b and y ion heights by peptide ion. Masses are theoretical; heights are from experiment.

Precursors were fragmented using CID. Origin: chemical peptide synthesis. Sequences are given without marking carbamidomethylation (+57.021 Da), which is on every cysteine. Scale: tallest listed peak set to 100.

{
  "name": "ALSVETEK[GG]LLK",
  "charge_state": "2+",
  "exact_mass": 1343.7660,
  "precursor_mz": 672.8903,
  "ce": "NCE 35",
  "masses": [580.830,974.552,845.509,615.419,1198.668,1160.652,744.461,1073.620,537.314,1085.584,373.281,972.500,260.197,637.372,272.160,487.779,500.271,730.362,601.319,371.229,543.295,599.838],
  "heights": [100,64,50,40,32,25,18,15,13,11,10,9,8,7,6,6,4,4,3,2,1,1],
  "annotation": ["y9^2","y7","y6","y4","b10","y9","y5","y8","y8^2","b9","y3","b8","y2","y10^2","b3","y7^2","b5","b7","b6","b4","b9^2","b10^2"]
}

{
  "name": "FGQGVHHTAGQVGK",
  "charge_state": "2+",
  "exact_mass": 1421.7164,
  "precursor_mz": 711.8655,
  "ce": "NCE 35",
  "masses": [934.485,797.426,935.448,610.302,560.768,626.305,660.367,638.331,1219.597,1120.528,763.363,488.283,559.320,303.203,545.791,864.411,489.246,609.821,1090.575,992.470,333.156,467.746,1033.554,1276.618,390.177,204.134,431.261,496.738,205.097,468.228,517.281,399.217,432.709],
  "heights": [100,83,81,72,71,58,47,43,42,37,34,27,26,20,20,18,14,14,14,11,8,8,8,8,6,4,3,3,2,2,2,1,1],
  "annotation": ["y9","y8","b9","b12^2","b11^2","b6","y7","y13^2","b12","b11","b7","y5","y6","y3","y11^2","b8","b5","y12^2","y11","b10","b3","y9^2","y10","b13","b4","y2","y4","b10^2","b2","b9^2","y10^2","y8^2","b8^2"]
}

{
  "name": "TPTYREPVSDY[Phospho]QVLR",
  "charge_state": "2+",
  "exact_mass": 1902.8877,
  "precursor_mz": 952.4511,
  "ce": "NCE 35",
  "masses": [853.401,1156.540,758.360,802.877,1146.543,748.362,960.419,721.345,944.484,619.320,759.319,845.415,873.387,901.927,1285.582,1729.783,515.330,1059.487,1517.631,387.271,472.745,1031.516,1616.699],
  "heights": [100,42,35,33,27,25,8,7,7,6,5,4,4,4,3,3,2,2,2,1,1,1,1],
  "annotation": ["y13^2","y9","y5","y12^2","b10","b6","y7","y11^2","b8","b5","b12^2","b7","y6","y14^2","y10","b14","y4","y8","b12","y3","b8^2","b9","b13"]
}

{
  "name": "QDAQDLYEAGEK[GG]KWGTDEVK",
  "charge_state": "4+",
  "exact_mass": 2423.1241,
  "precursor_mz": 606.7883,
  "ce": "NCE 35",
  "masses": [585.285,731.826,731.370,695.852,795.892,727.687,661.322,877.423,671.299,704.008,481.751,246.181,530.930,558.215,622.979,648.320,464.237,834.363,726.991,760.013,591.298,766.029,592.944,667.341,315.130,402.216,443.188,963.405,991.479,683.976,244.093,375.224,445.230,490.251,645.634,933.965,967.948,245.629,1055.508,1220.507],
  "heights": [100,73,70,64,46,38,28,26,23,22,20,17,15,15,15,15,14,14,11,10,9,9,8,8,7,7,5,5,5,4,3,3,3,2,2,2,2,1,1,1],
  "annotation": ["y14^3","b12^2","y12^2","y11^2","y13^2","y18^3","y16^3","y14^2","b6","y17^3","y8^2","y2","y13^3","b5","y15^3","y6","y11^3","b7","b18^3","b19^3","y5","y19^3","b14^3","y10^2","b3","y9^3","b4","b8","y16^2","b17^3","b2","y3","y10^3","y4","b16^3","y15^2","b16^2","y4^2","y17^2","b11"]
}

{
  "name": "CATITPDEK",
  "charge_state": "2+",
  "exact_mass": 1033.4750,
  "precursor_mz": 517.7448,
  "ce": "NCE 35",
  "masses": [803.415,589.283,702.367,232.075,488.235,333.123,276.155,759.334,446.207,547.254,888.377,402.211,874.452,244.621,391.182,351.687],
  "heights": [100,68,42,38,36,29,24,13,11,10,8,4,4,2,2,1],
  "annotation": ["y7","y5","y6","b2","y4","b3","y2","b7","b4","b5","b8","y7^2","y8","y4^2","y3","y6^2"]
}

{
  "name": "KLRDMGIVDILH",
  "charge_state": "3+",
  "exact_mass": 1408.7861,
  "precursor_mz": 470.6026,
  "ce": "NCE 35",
  "masses": [596.340,627.866,641.353,497.272,407.734,156.077,571.324,506.760,514.781,457.268,298.674,382.245,449.247,249.140,513.314,814.460,257.161,269.161,584.811,383.727,398.287,701.376,766.446,897.486,351.192,355.216,709.424,322.681,644.355,1141.640,199.647,913.529,1012.513,1028.556],
  "heights": [100,97,78,76,70,62,57,55,51,50,33,33,28,22,20,16,15,15,14,12,8,8,8,7,6,6,6,5,5,4,2,2,2,2],
  "annotation": ["y5","b11^2","y11^2","y4","b7^2","y1","b10^2","y9^2","b9^2","b8^2","y5^2","y3","y8^2","y4^2","b4","b7","b4^2","y2","y10^2","y7^2","b3","b6","y7","y8","b6^2","y6^2","y6","b5^2","b5","b10","b3^2","b8","y9","b9"]
}

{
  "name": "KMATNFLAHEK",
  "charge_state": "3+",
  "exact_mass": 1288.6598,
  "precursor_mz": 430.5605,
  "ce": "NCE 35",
  "masses": [484.251,581.290,372.706,546.270,597.336,693.339,515.769,572.284,413.214,299.171,507.763,242.629,276.155,403.715,347.173,480.251,744.404,147.113,207.111,260.143,806.423,216.617,331.180,858.447,877.460],
  "heights": [100,62,45,43,40,38,27,27,20,14,9,8,7,7,5,5,5,4,2,2,2,1,1,1,1],
  "annotation": ["y4","y10^2","y6^2","b5","y5","b6","y9^2","b10^2","y3","y5^2","b9^2","y4^2","y2","b7^2","b6^2","y8^2","y6","y1","y3^2","b2","b7","b4^2","b3","y7","b8"]
}

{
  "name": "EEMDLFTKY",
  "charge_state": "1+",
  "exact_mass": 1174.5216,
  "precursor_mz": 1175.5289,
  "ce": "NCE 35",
  "masses": [866.360,671.376,765.312,917.444,994.455,558.292,618.244,411.224,786.403,1046.486,505.160,390.133],
  "heights": [100,89,83,67,63,61,45,28,21,21,19,12],
  "annotation": ["b7","y5","b6","y7","b8","y4","b5","y3","y6","y8","b4","b3"]
}

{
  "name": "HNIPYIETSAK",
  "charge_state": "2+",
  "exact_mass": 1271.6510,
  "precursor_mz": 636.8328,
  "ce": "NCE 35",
  "masses": [908.472,1021.556,1135.599,252.109,365.193,406.230,867.436,535.272,454.740,738.393,1126.553,625.309,648.356,811.420,218.150,305.182,434.222,511.282,1055.516],
  "heights": [100,33,24,23,23,6,6,4,3,3,3,2,2,2,1,1,1,1,1],
  "annotation": ["y8","y9","y10","b2","b3","y4","b7","y5","y8^2","b6","b10","b5","y6","y7","y2","y3","b7^2","y9^2","b9"]
}

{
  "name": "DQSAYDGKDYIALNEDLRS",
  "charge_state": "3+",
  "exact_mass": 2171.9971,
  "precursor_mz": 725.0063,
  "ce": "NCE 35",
  "masses": [664.294,956.434,628.775,1034.484,733.348,965.463,842.378,917.469,619.305,886.429,846.432,490.262,572.233,899.892,777.857,375.235,459.238,565.225,680.252,921.947,980.396,1143.459,1256.543,1327.580,402.162,423.719,597.312,747.383,804.897,865.369,1029.492,1030.553,244.093,262.151,515.780,737.274],
  "heights": [100,52,48,44,41,41,33,30,26,26,22,19,19,19,15,11,11,11,11,11,11,11,11,11,7,7,7,7,7,7,7,7,4,4,4,4],
  "annotation": ["b12^2","b17^2","b11^2","b18^2","y6","y17^2","b15^2","y8","y5","y15^2","y7","y4","b10^2","b16^2","b14^2","y3","y8^2","b5","b6","y16^2","b9","b10","b11","b12","b4","y7^2","y10^2","y13^2","y14^2","b8","y18^2","y9","b2","y2","y9^2","b7"]
}

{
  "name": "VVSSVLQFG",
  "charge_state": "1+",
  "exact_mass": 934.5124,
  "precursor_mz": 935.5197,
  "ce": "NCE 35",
  "masses": [860.488,713.419,585.361,472.277,737.383,464.250,650.351,351.166,373.208,563.319],
  "heights": [100,42,15,10,9,5,4,2,2,2],
  "annotation": ["b8","b7","b6","b5","y7","y4","y6","y3","b4","y5"]
}

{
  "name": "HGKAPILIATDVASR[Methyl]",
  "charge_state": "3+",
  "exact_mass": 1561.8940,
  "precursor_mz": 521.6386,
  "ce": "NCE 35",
  "masses": [415.766,662.347,451.285,733.384,359.224,559.322,561.299,501.808,446.272,347.204,608.856,846.468,644.375,717.441,276.167,604.357,830.525,302.682,687.891,423.738,713.425,189.135,480.280,323.183,331.677,367.196,585.348,901.562,959.552,620.867,684.914],
  "heights": [100,85,83,64,50,47,39,28,27,26,21,21,14,14,10,9,8,7,6,5,5,4,3,2,2,2,2,2,2,1,1],
  "annotation": ["b8^2","y6","b9^2","y7","b7^2","b11^2","y5","b10^2","y4","y3","b12^2","y8","b13^2","b7","y2","b6","b8","b6^2","b14^2","y8^2","y14^2","y1","y9^2","b3","y6^2","y7^2","y11^2","b9","y9","y12^2","y13^2"]
}

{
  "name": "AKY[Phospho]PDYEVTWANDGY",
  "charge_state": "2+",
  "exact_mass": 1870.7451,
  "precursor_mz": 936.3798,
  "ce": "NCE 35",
  "masses": [1333.550,826.337,1046.423,1404.587,1147.471,725.289,817.332,539.210,845.843,925.405,1672.620,702.797,900.861,468.173,818.312,759.819,1518.630,1054.448,947.355,354.130,443.169,667.279,1429.591,540.222,474.181,574.239,655.249,1633.657],
  "heights": [100,81,69,55,53,52,45,39,22,19,17,15,15,14,13,12,12,11,8,7,5,5,4,3,2,2,2,2],
  "annotation": ["b10","y7","b8","b11","b9","y6","b13^2","y5","b14^2","y8","y13","b11^2","y14^2","y4","b6","b12^2","b12","y9","b7","y3","b3","b10^2","y12","b4","b7^2","b9^2","b5","b13"]
}